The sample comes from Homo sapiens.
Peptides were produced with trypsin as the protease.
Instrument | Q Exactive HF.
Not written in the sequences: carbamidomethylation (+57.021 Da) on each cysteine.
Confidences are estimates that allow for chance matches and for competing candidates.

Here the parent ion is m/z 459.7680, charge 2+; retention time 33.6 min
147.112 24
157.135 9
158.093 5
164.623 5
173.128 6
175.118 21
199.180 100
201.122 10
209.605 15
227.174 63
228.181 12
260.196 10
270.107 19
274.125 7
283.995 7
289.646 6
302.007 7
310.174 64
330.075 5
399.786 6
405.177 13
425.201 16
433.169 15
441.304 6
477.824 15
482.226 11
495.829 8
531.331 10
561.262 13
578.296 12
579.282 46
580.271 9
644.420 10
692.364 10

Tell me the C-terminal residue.
Lysine (K)

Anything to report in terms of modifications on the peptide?
Yep: deamidation on N6.

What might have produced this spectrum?
#1 LLIPGN(deam)YK: secure, 99%

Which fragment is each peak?
a2 (199.180); y2 (310.174); b2 (227.174); y5 (579.282); y1 (147.112); int. PGN(deam) (270.107); y3 (425.201); int. PGN(deam)Y (433.169); y4 (482.226); y6 (692.364)

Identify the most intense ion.
m/z 199.180 = a2; the first 2 residues (LL), charge 1+, minus CO.

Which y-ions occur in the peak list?
y1, y2, y3, y4, y5 and y6.

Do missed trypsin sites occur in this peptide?
No, none.

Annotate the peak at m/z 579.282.
m/z: 579.282 | Ion: y5 | Description: the last 5 residues (PGNYK), charge 1+